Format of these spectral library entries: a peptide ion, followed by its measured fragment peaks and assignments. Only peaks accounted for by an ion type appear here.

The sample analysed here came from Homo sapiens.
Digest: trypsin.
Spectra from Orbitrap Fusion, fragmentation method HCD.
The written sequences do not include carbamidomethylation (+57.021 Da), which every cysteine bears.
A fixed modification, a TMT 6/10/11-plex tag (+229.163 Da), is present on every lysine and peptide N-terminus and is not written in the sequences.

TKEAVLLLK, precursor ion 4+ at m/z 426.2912
{230.170, 52} [whole tag]
{245.183, 4} [y2++]
{344.738, 3} [b2++]
{376.274, 81} [y1]
{409.261, 35} [b3++]
{444.779, 81} [b4++]
{487.304, 16} [internal-KE]
{489.358, 52} [y2]
{494.314, 100} [b5++]
{550.858, 40} [b6++]
{602.440, 16} [y3]
{888.547, 5} [b4]
Probability: 0.99